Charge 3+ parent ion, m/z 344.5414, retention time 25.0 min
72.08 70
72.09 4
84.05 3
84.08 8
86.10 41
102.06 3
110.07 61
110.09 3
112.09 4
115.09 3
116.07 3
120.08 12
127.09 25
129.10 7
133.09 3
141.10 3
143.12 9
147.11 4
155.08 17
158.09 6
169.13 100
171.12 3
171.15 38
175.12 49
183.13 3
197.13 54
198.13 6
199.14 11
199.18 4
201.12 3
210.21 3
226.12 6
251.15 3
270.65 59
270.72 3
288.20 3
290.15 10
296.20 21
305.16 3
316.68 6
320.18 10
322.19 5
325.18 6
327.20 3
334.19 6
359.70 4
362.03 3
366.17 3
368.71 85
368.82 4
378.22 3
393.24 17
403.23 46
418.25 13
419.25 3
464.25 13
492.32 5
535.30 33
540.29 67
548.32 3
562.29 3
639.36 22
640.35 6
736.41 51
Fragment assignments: 175.12 (y1+); 290.15 (y2+); 403.23 (y3+); 540.29 (y4+); 270.65 (y4++); 639.36 (y5+); 320.18 (y5++); 736.41 (y6+); 368.71 (y6++); 418.25 (y7++); 197.13 (b2+); 296.20 (b3+); 492.32 (b5+); 158.09 (y1-NH3+); 359.70 (y6-H2O++); 169.13 (a2+); 171.15 (int(VV-CO)); 199.14 (int(VV)); 251.15 (int(HL)); 334.19 (int(PVH)); 72.08 (immonium V); 86.10 (immonium L/I); 110.07 (immonium H); 112.09 (immonium R-NH3)
Top candidate: PVVPVHLDR (confidence 99%)
Modifications: none | Error: +9.7 ppm | Bonds covered: 7 of 8 | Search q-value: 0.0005 | Precursor neutral mass: 1030.602 Da | Termini: one end was not made by the enzyme | Residues whose order the peaks leave open: P1-V2

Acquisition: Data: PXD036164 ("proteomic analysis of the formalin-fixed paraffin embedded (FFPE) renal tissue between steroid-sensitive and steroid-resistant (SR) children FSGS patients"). Sample from Homo sapiens. The protein sample was treated with trypsin for digestion. The instrument in this experiment was Q Exactive HF; ions were fragmented by HCD.